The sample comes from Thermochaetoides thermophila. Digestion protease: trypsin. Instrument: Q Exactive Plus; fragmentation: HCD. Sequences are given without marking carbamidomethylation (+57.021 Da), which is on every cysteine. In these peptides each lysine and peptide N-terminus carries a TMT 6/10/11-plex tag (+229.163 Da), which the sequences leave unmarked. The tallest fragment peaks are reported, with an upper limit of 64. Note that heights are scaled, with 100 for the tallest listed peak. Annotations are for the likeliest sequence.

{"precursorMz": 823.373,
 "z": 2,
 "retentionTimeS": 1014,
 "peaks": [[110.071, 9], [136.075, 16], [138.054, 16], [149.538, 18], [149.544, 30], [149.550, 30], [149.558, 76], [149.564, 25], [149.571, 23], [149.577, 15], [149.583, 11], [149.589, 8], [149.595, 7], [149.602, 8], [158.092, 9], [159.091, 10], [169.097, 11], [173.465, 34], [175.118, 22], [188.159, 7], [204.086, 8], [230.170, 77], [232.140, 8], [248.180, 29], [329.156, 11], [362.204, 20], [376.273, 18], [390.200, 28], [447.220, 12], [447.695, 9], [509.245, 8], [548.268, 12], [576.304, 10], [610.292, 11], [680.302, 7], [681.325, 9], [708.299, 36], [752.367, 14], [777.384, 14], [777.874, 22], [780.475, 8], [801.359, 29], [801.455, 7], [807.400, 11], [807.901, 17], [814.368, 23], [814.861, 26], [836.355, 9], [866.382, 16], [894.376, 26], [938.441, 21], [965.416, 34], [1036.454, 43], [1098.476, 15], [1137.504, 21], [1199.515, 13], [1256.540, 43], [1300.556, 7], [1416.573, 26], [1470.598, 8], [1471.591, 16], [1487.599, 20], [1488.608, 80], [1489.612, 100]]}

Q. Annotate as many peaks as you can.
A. 175.118 = y1 +R | 232.140 = y2 +G | 509.245 = y4 +YN | 610.292 = y5 +T | 681.325 = y6 +A | 752.367 = y7 +A | 938.441 = y8 +W | 1098.476 = y9 +C | 1199.515 = y10 +T | 1256.540 = y11 +G | 390.200 = b1 +C | 447.220 = b2 +G | 548.268 = b3 +T | 708.299 = b4 +C | 894.376 = b5 +W | 965.416 = b6 +A | 1036.454 = b7 +A | 1137.504 = b8 +T | 1300.556 = b9 +Y | 158.092 = y1-NH3 | 329.156 = y3-NH3 | 362.204 = a1 | 680.302 = a4 | 866.382 = a5 | 814.368 = p-H2O^2 | 814.861 = p-NH3^2 | 136.075 = imm. Y | 159.091 = imm. W | 230.170 = tag ion

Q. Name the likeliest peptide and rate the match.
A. CGTCWAATYNGR, 0.99

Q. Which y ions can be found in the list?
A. y1, y2, y4, y5, y6, y7, y8, y9, y10 and y11.

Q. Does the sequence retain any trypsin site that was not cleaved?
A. No.

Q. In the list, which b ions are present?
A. b1, b2, b3, b4, b5, b6, b7, b8 and b9.